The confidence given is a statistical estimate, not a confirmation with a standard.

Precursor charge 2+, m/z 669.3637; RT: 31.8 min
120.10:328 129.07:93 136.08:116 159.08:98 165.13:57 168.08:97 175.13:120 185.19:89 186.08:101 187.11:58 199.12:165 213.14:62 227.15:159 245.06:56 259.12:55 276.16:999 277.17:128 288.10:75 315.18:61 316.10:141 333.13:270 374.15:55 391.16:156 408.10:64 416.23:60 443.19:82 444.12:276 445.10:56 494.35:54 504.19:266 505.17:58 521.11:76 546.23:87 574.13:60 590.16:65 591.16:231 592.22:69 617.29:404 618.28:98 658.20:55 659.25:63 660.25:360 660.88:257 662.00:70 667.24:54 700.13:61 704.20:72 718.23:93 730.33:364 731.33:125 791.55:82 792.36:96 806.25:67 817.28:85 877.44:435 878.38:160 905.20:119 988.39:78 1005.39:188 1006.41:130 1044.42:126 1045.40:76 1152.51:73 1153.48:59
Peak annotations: 175.13 is y1 +R, 276.16 is y2 +T, 391.16 is y3 +D, 504.19 is y4 +L, 617.29 is y5 +L, 730.33 is y6 +L, 877.44 is y7 +F, 1005.39 is y8 +Q, 1152.51 is y9 +F, 186.08 is b2 +QG, 333.13 is b3 +F, 259.12 is y2-NH3, 374.15 is y3-NH3, 494.35 is y8-H2O 2+, 168.08 is b2-H2O, 315.18 is b3-H2O, 316.10 is b3-NH3, 443.19 is b4-H2O, 444.12 is b4-NH3, 590.16 is b5-H2O, 591.16 is b5-NH3, 704.20 is b6-NH3, 817.28 is b7-NH3, 1044.42 is b9-H2O, 660.25 is parent-H2O 2+, 120.10 is imm(F), 445.10 is b4-NH3 isotope, 505.17 is y4 isotope, 592.22 is b5-NH3 isotope, 618.28 is y5 isotope, 731.33 is y6 isotope, 878.38 is y7 isotope, 1006.41 is y8 isotope, 1153.48 is y9 isotope
Proposed peptide: QGFQFLLLDTR (0.99)
Molecular formula: C62H96N16O17; Calculated mass: 1336.7139 Da; Matched intensity: 70%; Bond coverage: 9 of 10; Residues whose order the peaks leave open: Q1-G2

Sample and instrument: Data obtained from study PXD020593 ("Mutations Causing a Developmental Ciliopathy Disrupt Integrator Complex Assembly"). The study covers Drosophila melanogaster and Homo sapiens. Experimental condition: strain: S2. Protease used: trypsin. Note that the instrument was Orbitrap Fusion. Fragment tolerance: 0.5 m/z.